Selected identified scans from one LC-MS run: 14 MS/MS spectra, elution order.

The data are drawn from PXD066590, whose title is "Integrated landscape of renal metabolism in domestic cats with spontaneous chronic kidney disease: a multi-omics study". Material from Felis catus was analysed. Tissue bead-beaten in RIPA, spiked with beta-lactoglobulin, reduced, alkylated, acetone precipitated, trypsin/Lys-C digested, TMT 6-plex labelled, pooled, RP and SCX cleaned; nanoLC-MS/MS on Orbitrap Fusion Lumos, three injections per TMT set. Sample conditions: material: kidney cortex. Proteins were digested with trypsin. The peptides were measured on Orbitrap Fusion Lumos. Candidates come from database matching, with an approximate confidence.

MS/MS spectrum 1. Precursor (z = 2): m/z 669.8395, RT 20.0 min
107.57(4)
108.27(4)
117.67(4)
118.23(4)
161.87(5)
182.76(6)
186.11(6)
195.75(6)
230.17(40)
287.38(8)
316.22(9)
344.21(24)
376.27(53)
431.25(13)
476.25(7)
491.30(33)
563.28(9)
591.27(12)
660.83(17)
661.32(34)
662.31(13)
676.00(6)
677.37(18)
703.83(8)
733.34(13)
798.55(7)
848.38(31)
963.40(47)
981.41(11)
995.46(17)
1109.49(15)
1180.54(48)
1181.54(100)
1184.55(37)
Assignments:
| m/z | ion |
|---|---|
| 230.17 | tag ion |
| 316.22 | a1 |
| 344.21 | b1 |
| 376.27 | y1 |
| 431.25 | b2 |
| 491.30 | y2 |
| 563.28 | a3 |
| 591.27 | b3 |
| 660.83 | prec-H2O²⁺ |
| 661.32 | prec-NH3²⁺ |
| 662.31 | b4 |
| 677.37 | y4 |
| 733.34 | b5 |
| 848.38 | b6 |
| 963.40 | b7 |
| 995.46 | y7 |
First choice: (tmt)-NSC(cam)AADDK(tmt) (99%)
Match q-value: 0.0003

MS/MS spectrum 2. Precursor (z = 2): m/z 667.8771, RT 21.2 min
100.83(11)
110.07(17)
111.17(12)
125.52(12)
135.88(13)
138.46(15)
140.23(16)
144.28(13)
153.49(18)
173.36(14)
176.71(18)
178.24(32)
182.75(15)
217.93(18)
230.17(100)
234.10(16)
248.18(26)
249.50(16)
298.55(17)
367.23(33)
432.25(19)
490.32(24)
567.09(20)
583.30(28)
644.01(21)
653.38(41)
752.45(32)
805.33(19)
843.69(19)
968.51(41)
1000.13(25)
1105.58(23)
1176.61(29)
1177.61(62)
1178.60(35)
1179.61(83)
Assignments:
| m/z | ion |
|---|---|
| 110.07 | Imm-H |
| 230.17 | tag ion |
| 367.23 | b1 |
| 432.25 | y5-H2O²⁺ |
| 490.32 | y2 |
| 583.30 | b3 |
| 653.38 | y3 |
| 752.45 | y4 |
| 968.51 | y6 |
First choice: (tmt)-HSEVYNK(tmt) (95%)
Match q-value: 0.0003

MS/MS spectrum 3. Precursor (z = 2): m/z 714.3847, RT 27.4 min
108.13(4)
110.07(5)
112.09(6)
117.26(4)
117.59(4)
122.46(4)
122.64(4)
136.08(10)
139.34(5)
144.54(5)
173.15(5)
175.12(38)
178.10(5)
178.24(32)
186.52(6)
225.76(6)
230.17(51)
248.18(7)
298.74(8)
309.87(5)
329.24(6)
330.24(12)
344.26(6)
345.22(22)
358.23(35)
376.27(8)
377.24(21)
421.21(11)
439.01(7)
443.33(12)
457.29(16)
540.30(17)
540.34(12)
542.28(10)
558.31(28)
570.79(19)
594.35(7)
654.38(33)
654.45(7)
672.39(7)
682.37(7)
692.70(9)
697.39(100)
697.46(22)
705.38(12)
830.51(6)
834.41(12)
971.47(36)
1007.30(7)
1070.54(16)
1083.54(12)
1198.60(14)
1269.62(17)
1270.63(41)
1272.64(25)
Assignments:
| m/z | ion |
|---|---|
| 110.07 | Imm-H |
| 112.09 | Imm-R-NH3 |
| 175.12 | y1 |
| 230.17 | tag ion |
| 330.24 | a1 |
| 345.22 | y3 |
| 358.23 | b1 |
| 421.21 | b5²⁺ |
| 457.29 | b2 |
| 542.28 | b7²⁺ |
| 570.79 | b8²⁺ |
| 594.35 | b3 |
| 705.38 | prec-H2O²⁺ |
| 834.41 | y7 |
| 971.47 | y8 |
| 1070.54 | y9 |
| 1083.54 | b7 |
First choice: (tmt)-QVHSC(cam)LEGLR (99%)
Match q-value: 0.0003

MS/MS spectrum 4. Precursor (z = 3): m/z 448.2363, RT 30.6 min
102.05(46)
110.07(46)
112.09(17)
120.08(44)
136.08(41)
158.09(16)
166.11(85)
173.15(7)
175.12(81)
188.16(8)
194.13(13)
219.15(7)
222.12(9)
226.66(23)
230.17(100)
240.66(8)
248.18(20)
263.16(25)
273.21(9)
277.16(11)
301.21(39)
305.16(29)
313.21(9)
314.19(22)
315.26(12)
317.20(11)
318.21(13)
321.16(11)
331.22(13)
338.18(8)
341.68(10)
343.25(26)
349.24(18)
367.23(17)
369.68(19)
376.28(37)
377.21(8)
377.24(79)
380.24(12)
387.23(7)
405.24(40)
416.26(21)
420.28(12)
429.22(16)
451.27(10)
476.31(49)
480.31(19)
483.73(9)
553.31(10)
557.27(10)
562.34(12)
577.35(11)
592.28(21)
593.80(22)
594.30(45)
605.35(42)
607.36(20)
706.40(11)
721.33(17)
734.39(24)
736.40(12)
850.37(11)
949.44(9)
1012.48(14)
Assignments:
| m/z | ion |
|---|---|
| 102.05 | Imm-E |
| 112.09 | Imm-R-NH3 |
| 120.08 | Imm-F |
| 136.08 | Imm-Y |
| 158.09 | y1-NH3 |
| 166.11 | y2²⁺ |
| 175.12 | y1 |
| 230.17 | tag ion |
| 305.16 | y4²⁺ |
| 313.21 | y2-H2O |
| 314.19 | y2-NH3 |
| 331.22 | y2 |
| 349.24 | a1 |
| 369.68 | y5²⁺ |
| 377.24 | b1 |
| 429.22 | y3-NH3 |
| 476.31 | b2 |
| 483.73 | y7²⁺ |
| 577.35 | a3 |
| 592.28 | y4-NH3 |
| 605.35 | b3 |
| 706.40 | a4 |
| 721.33 | y5-NH3 |
| 734.39 | b4 |
| 850.37 | y6-NH3 |
| 949.44 | y7-NH3 |
| 1012.48 | b6 |
First choice: (tmt)-FVEEYDRR (99%)
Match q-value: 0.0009

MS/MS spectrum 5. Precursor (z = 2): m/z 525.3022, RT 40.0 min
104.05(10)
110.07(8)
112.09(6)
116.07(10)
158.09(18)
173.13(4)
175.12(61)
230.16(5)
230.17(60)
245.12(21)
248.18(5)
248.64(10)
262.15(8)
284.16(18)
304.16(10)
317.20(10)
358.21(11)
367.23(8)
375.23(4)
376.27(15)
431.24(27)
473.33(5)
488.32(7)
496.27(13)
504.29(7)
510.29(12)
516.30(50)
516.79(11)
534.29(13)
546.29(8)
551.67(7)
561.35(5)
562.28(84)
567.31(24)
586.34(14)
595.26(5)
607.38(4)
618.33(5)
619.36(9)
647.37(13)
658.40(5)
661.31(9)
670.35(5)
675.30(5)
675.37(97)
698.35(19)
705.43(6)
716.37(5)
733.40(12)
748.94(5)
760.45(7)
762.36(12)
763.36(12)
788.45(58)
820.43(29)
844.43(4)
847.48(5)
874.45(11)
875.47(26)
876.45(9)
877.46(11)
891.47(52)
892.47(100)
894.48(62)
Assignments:
| m/z | ion |
|---|---|
| 104.05 | Imm-M |
| 112.09 | Imm-R-NH3 |
| 158.09 | y1-NH3 |
| 175.12 | y1 |
| 230.17 | tag ion |
| 245.12 | y2-NH3 |
| 262.15 | y2 |
| 317.20 | b1 |
| 358.21 | y3-NH3 |
| 375.23 | y3 |
| 431.24 | b2 |
| 488.32 | y4 |
| 516.30 | prec-H2O²⁺ |
| 516.79 | prec-NH3²⁺ |
| 534.29 | a3 |
| 562.28 | b3 |
| 619.36 | y5 |
| 647.37 | a4 |
| 675.37 | b4 |
| 716.37 | y6-NH3 |
| 733.40 | y6 |
| 760.45 | a5 |
| 788.45 | b5 |
| 875.47 | b6 |
First choice: (tmt)-SNMLLSR (99%)
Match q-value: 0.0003

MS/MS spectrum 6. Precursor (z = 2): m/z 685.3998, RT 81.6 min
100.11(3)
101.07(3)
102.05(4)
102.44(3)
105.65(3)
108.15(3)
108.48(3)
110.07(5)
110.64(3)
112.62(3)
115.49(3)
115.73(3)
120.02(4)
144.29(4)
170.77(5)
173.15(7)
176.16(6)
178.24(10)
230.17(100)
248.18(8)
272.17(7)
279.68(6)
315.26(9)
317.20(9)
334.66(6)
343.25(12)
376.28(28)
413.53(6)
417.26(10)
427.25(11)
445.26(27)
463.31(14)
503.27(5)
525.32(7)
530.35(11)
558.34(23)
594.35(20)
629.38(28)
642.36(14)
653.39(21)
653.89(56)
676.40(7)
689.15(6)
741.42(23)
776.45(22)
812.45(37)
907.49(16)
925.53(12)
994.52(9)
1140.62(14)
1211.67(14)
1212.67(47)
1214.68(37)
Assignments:
| m/z | ion |
|---|---|
| 101.07 | Imm-Q |
| 230.17 | tag ion |
| 317.20 | b1 |
| 376.28 | y1 |
| 417.26 | a2 |
| 427.25 | b2-H2O |
| 445.26 | b2 |
| 463.31 | y2 |
| 530.35 | a3 |
| 558.34 | b3 |
| 594.35 | y3 |
| 629.38 | b4 |
| 676.40 | prec-H2O²⁺ |
| 741.42 | y4 |
| 776.45 | b5 |
| 812.45 | y5 |
| 907.49 | b6 |
| 925.53 | y6 |
| 994.52 | b7 |
First choice: (tmt)-SQIAFMSK(tmt) (99%)
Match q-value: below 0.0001

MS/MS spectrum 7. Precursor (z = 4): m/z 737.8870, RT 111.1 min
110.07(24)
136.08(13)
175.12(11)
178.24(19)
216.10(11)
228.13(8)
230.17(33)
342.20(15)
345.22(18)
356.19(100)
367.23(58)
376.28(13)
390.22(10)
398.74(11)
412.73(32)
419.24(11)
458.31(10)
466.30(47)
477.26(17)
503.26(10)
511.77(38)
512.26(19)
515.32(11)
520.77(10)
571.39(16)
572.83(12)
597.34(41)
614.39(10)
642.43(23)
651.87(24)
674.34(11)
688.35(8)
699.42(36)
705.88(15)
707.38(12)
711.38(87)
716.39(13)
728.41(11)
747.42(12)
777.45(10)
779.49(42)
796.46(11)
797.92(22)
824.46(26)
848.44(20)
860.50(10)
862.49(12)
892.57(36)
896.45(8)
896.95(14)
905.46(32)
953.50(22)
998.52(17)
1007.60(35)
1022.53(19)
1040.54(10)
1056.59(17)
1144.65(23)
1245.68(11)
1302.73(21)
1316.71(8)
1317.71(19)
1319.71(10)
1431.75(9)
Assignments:
| m/z | ion |
|---|---|
| 110.07 | Imm-H |
| 136.08 | Imm-Y |
| 175.12 | y1 |
| 216.10 | int. NT |
| 228.13 | int. NL |
| 230.17 | tag ion |
| 345.22 | y3 |
| 356.19 | b4²⁺ |
| 367.23 | b1 |
| 412.73 | b5²⁺ |
| 458.31 | y4 |
| 466.30 | b2 |
| 477.26 | b6²⁺ |
| 511.77 | b7-H2O²⁺ |
| 512.26 | b7-NH3²⁺ |
| 520.77 | b7²⁺ |
| 571.39 | y5 |
| 572.83 | y10²⁺ |
| 597.34 | b3 |
| 642.43 | y6 |
| 651.87 | y12²⁺ |
| 707.38 | y13-H2O²⁺ |
| 711.38 | b4 |
| 716.39 | y13²⁺ |
| 779.49 | y7 |
| 796.46 | a5 |
| 797.92 | y14²⁺ |
| 824.46 | b5 |
| 848.44 | y15²⁺ |
| 892.57 | y8 |
| 896.45 | y16-H2O²⁺ |
| 896.95 | y16-NH3²⁺ |
| 905.46 | y16²⁺ |
| 953.50 | b6 |
| 998.52 | y18²⁺ |
| 1007.60 | y9 |
| 1022.53 | b7-H2O |
| 1040.54 | b7 |
| 1144.65 | y10 |
| 1302.73 | y12 |
First choice: (tmt)-HVMNLESVNTYEGTHDIHALILGR (99%)
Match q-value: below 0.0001

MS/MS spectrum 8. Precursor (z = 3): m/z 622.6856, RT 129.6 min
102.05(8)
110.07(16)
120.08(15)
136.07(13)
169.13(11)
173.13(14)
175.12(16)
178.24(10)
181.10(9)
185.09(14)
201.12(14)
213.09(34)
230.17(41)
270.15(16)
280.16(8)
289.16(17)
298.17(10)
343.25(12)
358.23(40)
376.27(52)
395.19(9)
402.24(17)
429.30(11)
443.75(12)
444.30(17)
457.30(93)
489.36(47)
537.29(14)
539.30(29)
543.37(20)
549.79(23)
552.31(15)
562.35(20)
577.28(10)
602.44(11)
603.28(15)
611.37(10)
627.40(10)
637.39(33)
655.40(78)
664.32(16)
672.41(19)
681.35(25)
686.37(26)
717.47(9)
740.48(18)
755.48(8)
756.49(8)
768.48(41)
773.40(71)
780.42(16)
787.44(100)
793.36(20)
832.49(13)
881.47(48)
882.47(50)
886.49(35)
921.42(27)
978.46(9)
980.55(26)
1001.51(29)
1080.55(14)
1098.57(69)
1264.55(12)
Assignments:
| m/z | ion |
|---|---|
| 110.07 | Imm-H |
| 120.08 | Imm-F |
| 173.13 | int. IS-CO |
| 175.12 | y1 |
| 185.09 | int. PD-CO |
| 201.12 | int. IS |
| 213.09 | int. PD |
| 230.17 | tag ion |
| 270.15 | y5²⁺ |
| 280.16 | int. VPT-H2O |
| 289.16 | y3 |
| 298.17 | int. VPT |
| 358.23 | b1 |
| 402.24 | y4 |
| 429.30 | a2 |
| 443.75 | y8²⁺ |
| 457.30 | b2 |
| 539.30 | y5 |
| 549.79 | y10²⁺ |
| 627.40 | a4 |
| 637.39 | b4-H2O |
| 655.40 | b4 |
| 686.37 | y6 |
| 740.48 | a5 |
| 768.48 | b5 |
| 773.40 | y7 |
| 886.49 | y8 |
| 980.55 | b7 |
| 1001.51 | y9 |
| 1080.55 | y10-H2O |
| 1098.57 | y10 |
First choice: (tmt)-QVPTLPDISFHLGGR (99%)
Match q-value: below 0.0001
Another precursor seems to contribute: (tmt)-DMTSEQLDDILK(tmt)/3 at m/z 622.67, with y1 376.27, y2 489.36, b3 577.28, y3 602.44, b4 664.32, y4 717.47, b5 793.36, y5 832.49, b6 921.42, b9 1264.55

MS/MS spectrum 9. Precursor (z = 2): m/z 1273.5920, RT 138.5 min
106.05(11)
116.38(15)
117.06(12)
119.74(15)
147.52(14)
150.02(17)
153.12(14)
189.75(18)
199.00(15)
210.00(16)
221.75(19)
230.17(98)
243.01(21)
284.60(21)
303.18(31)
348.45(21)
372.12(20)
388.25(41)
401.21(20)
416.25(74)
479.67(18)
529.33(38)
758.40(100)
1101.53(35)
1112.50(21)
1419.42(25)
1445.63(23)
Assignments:
| m/z | ion |
|---|---|
| 230.17 | tag ion |
| 303.18 | y2 |
| 388.25 | a1 |
| 416.25 | b1 |
| 529.33 | b2 |
| 758.40 | b4 |
| 1101.53 | b7 |
| 1445.63 | y11 |
First choice: (tmt)-WINDVEDSYGQQWTYEQR (90%)
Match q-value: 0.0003

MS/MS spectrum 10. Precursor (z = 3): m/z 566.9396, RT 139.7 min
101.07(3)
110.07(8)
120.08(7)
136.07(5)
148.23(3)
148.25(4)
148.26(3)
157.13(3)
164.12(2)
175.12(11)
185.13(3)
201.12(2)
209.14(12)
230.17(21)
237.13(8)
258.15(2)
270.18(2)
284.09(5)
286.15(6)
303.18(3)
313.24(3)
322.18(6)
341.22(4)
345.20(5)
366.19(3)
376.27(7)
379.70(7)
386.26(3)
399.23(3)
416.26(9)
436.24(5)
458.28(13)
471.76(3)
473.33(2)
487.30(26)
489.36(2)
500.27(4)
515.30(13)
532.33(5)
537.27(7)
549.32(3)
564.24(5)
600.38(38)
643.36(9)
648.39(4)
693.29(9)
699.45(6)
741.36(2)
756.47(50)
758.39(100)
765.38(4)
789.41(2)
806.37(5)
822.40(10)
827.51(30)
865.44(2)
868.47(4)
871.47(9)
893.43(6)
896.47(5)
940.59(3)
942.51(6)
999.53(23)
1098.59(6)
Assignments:
| m/z | ion |
|---|---|
| 120.08 | Imm-F |
| 175.12 | y1 |
| 230.17 | tag ion |
| 286.15 | y2-H2O |
| 537.27 | b2 |
| 564.24 | y4 |
| 693.29 | y5 |
| 765.38 | b4 |
| 806.37 | y6 |
| 822.40 | b5 |
| 865.44 | a6 |
| 893.43 | b6 |
First choice: (tmt)-FC(cam)LDGALEEMER (90%)
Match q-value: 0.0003
Another precursor seems to contribute: (tmt)-DLGQDLAGVIAIQR/3 at m/z 566.66, with y2 303.18, y3 416.26, b2 458.28, y4 487.30, b3 515.30, y5 600.38, b4 643.36, y6 699.45, y7 756.47, b5 758.39, y8 827.51, b6 871.47, y9 940.59, b7 942.51, b8 999.53, b9 1098.59

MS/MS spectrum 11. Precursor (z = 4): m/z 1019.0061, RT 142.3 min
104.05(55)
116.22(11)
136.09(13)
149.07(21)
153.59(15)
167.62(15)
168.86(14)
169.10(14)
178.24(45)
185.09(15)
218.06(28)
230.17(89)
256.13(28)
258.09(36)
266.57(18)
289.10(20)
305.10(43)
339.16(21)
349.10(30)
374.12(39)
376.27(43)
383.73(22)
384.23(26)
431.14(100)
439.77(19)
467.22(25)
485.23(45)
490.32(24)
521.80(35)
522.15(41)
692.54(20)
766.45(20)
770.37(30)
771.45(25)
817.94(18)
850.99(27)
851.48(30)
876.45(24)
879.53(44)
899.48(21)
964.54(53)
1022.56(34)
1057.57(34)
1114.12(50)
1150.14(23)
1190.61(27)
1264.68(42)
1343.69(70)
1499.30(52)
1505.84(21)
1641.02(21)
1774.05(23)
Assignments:
| m/z | ion |
|---|---|
| 104.05 | Imm-M |
| 230.17 | tag ion |
| 256.13 | int. APS |
| 289.10 | int. C(cam)GA |
| 305.10 | b2 |
| 349.10 | int. MC(cam)G |
| 376.27 | y1 |
| 485.23 | int. PSATQ |
| 490.32 | y2 |
| 522.15 | b4 |
| 850.99 | y10²⁺ |
| 876.45 | y5 |
| 964.54 | y12²⁺ |
| 1057.57 | y14²⁺ |
| 1114.12 | y15²⁺ |
| 1343.69 | y9 |
First choice: (ac)-MMC(cam)GAPSATQPATAETQAIADQVK(tmt)PQLEEQENK(tmt) (90%)
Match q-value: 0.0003

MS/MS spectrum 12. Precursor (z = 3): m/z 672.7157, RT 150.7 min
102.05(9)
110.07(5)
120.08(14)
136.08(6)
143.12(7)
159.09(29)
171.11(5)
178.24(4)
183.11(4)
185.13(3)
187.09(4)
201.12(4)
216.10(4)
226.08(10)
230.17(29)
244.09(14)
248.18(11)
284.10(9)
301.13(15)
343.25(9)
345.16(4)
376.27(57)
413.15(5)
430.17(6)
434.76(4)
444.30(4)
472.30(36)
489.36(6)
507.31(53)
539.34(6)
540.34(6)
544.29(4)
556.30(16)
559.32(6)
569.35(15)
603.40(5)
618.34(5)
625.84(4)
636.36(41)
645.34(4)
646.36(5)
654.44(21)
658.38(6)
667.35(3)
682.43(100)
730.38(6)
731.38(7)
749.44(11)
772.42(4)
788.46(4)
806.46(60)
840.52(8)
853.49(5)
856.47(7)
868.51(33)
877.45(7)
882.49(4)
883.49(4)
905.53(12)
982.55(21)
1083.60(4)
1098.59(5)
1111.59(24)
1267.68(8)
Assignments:
| m/z | ion |
|---|---|
| 102.05 | Imm-E |
| 143.12 | int. GL-CO |
| 159.09 | Imm-W |
| 171.11 | int. GL |
| 216.10 | int. NE-CO |
| 226.08 | int. NE-H2O |
| 230.17 | tag ion |
| 244.09 | int. NE |
| 301.13 | int. WN |
| 343.25 | b1 |
| 376.27 | y1 |
| 430.17 | int. WNE |
| 444.30 | a2 |
| 472.30 | b2 |
| 507.31 | y2 |
| 569.35 | b3 |
| 618.34 | y3-H2O |
| 636.36 | y3 |
| 654.44 | a4 |
| 682.43 | b4 |
| 749.44 | y4 |
| 788.46 | y5-H2O |
| 806.46 | y5 |
| 840.52 | a5 |
| 868.51 | b5 |
| 905.53 | y6 |
| 982.55 | b6 |
| 1083.60 | a7 |
| 1111.59 | b7 |
| 1267.68 | b9 |
First choice: (tmt)-LEPIWNEVGLEMK(tmt) (99%)
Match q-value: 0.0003

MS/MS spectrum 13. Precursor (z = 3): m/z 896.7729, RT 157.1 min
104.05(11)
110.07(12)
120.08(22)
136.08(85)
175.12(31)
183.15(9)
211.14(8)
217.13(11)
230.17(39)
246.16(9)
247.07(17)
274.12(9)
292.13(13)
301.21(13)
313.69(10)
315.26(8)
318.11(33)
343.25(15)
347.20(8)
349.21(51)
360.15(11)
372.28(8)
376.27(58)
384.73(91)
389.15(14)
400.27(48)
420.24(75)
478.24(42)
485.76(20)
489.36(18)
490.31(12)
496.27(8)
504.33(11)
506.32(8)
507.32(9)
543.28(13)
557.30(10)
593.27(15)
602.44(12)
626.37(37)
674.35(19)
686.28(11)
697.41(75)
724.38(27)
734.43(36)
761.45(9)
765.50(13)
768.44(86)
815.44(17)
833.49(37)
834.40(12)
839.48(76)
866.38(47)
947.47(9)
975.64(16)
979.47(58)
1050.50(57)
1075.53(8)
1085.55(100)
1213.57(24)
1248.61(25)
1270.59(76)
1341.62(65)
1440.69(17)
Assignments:
| m/z | ion |
|---|---|
| 104.05 | Imm-M |
| 136.08 | Imm-Y |
| 175.12 | y1 |
| 230.17 | tag ion |
| 246.16 | y2 |
| 247.07 | int. MD |
| 274.12 | int. LC(cam) |
| 292.13 | int. AGY |
| 301.21 | b1 |
| 318.11 | int. AMD |
| 347.20 | y3 |
| 360.15 | int. LDM |
| 372.28 | a2 |
| 389.15 | int. C(cam)LD |
| 400.27 | b2 |
| 478.24 | y4 |
| 593.27 | y5 |
| 626.37 | b4 |
| 697.41 | b5 |
| 768.44 | b6 |
| 839.48 | b7 |
| 866.38 | y7 |
| 979.47 | y8 |
| 1050.50 | y9 |
| 1085.55 | b9 |
| 1213.57 | y10 |
| 1248.61 | b10 |
| 1270.59 | y11 |
| 1341.62 | y12 |
| 1440.69 | y13 |
First choice: (tmt)-AVPEAAAMDYVAGYALC(cam)LDMTAR (99%)
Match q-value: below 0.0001

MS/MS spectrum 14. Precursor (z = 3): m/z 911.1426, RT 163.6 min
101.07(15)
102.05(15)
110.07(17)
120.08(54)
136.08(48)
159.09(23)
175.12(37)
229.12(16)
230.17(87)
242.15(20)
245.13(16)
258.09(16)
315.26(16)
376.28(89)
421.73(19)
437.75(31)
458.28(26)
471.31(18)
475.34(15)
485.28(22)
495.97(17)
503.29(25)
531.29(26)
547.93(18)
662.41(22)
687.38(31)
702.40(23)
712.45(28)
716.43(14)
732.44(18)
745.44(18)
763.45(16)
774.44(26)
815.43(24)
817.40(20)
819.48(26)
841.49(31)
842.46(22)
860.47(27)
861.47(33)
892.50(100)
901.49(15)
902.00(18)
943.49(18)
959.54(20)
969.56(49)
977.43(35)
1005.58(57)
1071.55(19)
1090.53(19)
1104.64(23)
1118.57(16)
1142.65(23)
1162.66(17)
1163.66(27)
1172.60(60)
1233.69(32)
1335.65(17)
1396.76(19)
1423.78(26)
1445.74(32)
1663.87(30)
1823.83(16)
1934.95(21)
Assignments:
| m/z | ion |
|---|---|
| 101.07 | Imm-Q |
| 102.05 | Imm-E |
| 120.08 | Imm-F |
| 136.08 | Imm-Y |
| 175.12 | y1 |
| 230.17 | tag ion |
| 531.29 | y4 |
| 662.41 | b4 |
| 687.38 | y6 |
| 745.44 | b5-H2O |
| 763.45 | b5 |
| 815.43 | y7 |
| 892.50 | b6 |
| 943.49 | y8 |
| 1005.58 | b7 |
| 1071.55 | y9 |
| 1104.64 | b8 |
| 1172.60 | y10 |
| 1233.69 | b9 |
| 1335.65 | y11 |
| 1396.76 | b10 |
First choice: (tmt)-FATLTELVEYYTQQQGVLQDR (99%)
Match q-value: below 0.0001
Another precursor seems to contribute: (tmt)-VEPFASVLSFPYPFVSEINK(tmt)/3 at m/z 910.17, with y1 376.28, b2 458.28, b4 702.40, y4 732.44, y5 819.48, b6 860.47, b7 959.54, y8 1162.66